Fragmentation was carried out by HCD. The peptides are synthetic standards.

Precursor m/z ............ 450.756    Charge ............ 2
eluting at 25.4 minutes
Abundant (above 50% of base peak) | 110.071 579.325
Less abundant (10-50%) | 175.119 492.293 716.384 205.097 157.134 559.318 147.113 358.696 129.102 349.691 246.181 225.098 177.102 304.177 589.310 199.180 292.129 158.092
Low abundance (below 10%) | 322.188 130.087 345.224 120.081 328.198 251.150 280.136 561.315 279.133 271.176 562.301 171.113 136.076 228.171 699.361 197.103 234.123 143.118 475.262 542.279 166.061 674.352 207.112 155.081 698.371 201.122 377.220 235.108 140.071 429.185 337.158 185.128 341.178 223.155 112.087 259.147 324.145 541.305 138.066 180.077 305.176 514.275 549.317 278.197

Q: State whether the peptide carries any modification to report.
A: Nope.

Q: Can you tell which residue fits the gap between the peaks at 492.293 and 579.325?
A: A residue mass of 87.032, that of serine (S), matches the observed gap of 87.032.

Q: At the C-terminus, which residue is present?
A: Arginine, i.e. R.

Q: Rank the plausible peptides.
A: ALHSFGIR (prob. 0.99)

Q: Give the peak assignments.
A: imm H (110.07) | y5 (579.33) | y1 (175.12) | y4 (492.29) | y6 (716.38) | FG internal (205.10) | a2 (157.13) | y6(2+) (358.70) | y6-18(2+) (349.69) | HS internal (225.10) | FG-28 internal (177.10) | b3-18 (304.18) | SFG internal (292.13) | y1-17 (158.09) | b3 (322.19) | y3 (345.22) | imm F (120.08) | y3-17 (328.20) | LH internal (251.15) | y5-18 (561.32) | y2-17 (271.18) | y5-17 (562.30) | GI internal (171.11) | y6-17 (699.36) | HS-28 internal (197.10) | GI-28 internal (143.12) | y4-17 (475.26) | SF-28 internal (207.11) | y6-18 (698.37) | SF internal (235.11) | HSFG internal (429.19) | b2 (185.13) | LH-28 internal (223.16) | imm R-17 (112.09)

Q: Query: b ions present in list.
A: b2 and b3.

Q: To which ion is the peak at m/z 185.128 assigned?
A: You are looking at b2 at m/z 185.128, which corresponds to the first 2 residues (AL), charge 1+.